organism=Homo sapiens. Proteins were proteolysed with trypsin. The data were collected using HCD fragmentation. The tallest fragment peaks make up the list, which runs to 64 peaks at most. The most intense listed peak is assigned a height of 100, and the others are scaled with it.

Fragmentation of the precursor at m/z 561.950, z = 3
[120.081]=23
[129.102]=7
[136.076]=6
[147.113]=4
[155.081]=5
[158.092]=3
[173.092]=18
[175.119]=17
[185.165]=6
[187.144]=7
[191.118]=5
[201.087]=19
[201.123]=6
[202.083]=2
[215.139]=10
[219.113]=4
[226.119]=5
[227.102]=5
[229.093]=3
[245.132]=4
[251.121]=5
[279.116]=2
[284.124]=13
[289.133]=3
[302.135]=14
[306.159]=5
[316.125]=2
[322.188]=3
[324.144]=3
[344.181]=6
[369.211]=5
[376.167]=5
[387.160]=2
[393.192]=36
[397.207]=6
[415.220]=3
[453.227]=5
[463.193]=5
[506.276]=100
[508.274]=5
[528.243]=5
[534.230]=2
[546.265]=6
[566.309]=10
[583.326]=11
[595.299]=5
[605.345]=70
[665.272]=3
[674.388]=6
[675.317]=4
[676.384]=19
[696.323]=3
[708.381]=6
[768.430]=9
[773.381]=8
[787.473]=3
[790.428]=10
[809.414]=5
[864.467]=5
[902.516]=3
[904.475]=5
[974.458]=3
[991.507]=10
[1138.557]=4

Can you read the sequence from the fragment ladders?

Precursor: m/z 561.950; charge: 3+; neutral mass: 1682.828 Da.

Starting from water plus a proton (19.018), the y series reads from the C-terminus:
y1 175.119: +156.101 = R
y2 306.159: +131.040 = M
y3 393.192: +87.033 = S
y4 506.276: +113.084 = L/I
y5 605.345: +99.069 = V
y6 676.384: +71.039 = A
y7 790.428: +114.044 = N
y8 904.475: +114.047 = N
y9 991.507: +87.032 = S
y10 1138.557: +147.050 = F
Step from the last y ion to MH+: 545.28 = a stretch that the mass alone does not identify

b fragments, read from the N-terminus, starting with one proton (1.007):
b2 201.087: +200.080 = possibly A + E (order not shown)
b3 302.135: +101.048 = T
b4 415.220: +113.085 = L/I
b5 546.265: +131.045 = M

What the steps support is [gap 200.080]TLMFSNNAVLSMR; they leave the rest open. L = Leu or Ile.

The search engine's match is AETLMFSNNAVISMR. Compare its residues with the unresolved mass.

200.080: AE, 200.080 by calculation
The whole peptide comes to 1682.812 Da, against 1682.828 measured.

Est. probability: 0.90
What each peak is: 120.08 immonium F, 158.09 y1-NH3, 173.09 a2, 175.12 y1, 187.14 internal-TL-CO, 201.09 b2, 201.12 internal-IS, 202.08 internal-SN, 215.14 internal-TL, 229.09 internal-NN, 245.13 y4-NH3++, 251.12 internal-MF-CO, 279.12 internal-MF, 284.12 b3-H2O, 289.13 y2-NH3, 302.14 b3, 306.16 y2, 316.13 internal-SNN, 344.18 internal-ETL, 376.17 y3-NH3, 387.16 internal-SNNA, 393.19 y3, 397.21 b4-H2O, 415.22 b4, 463.19 internal-FSNN, 506.28 y4, 528.24 b5-H2O, 546.27 b5, 605.35 y5, 675.32 b6-H2O, 676.38 y6, 790.43 y7, 904.48 y8, 991.51 y9, 1138.56 y10